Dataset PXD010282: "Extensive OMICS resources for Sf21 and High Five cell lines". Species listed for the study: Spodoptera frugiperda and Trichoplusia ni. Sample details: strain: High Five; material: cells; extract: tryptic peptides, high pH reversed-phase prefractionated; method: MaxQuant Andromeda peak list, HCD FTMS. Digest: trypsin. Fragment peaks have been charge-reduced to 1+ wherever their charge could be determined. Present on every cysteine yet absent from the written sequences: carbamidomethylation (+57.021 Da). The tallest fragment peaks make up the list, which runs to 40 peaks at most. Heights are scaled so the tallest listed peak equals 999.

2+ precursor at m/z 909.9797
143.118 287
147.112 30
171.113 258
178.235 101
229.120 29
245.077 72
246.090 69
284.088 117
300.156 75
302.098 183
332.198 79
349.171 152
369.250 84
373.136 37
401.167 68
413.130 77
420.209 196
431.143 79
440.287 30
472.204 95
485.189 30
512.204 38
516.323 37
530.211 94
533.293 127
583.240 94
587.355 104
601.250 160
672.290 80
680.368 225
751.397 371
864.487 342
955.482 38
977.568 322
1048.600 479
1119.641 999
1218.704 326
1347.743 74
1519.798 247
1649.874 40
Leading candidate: AVEGDEVAALIAFLASDK
Reliability: confident
Alternative assignments: none close
Modifications: none; Molecular formula: C81H131N19O28; Calculated monoisotopic mass: 1817.9411 Da; Mass error: +2.1 ppm; Intensity explained: 88%; Bond coverage: 14 of 17; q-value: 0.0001; Precursor neutral mass: 1817.945 Da; Order taken from the database: A1-V2, G4-D5, S16-D17
Peak assignments:
- y1, 147.112
- y3, 349.171
- y4, 420.209
- y5, 533.293
- y6, 680.368
- y7, 751.397
- y8, 864.487
- y9, 977.568
- y10, 1048.600
- y11, 1119.641
- y12, 1218.704
- y13, 1347.743
- y15, 1519.798
- b2, 171.113
- b3, 300.156
- b5, 472.204
- b6, 601.250
- b10, 955.482
- b6-H2O, 583.240
- a2, 143.118
- int VE, 229.120
- int DE, 245.077
- int EGD-H2O, 284.088
- int EGD, 302.098
- int IAF, 332.198
- int AALI, 369.250
- int VEGD, 401.167
- int EGDE, 431.143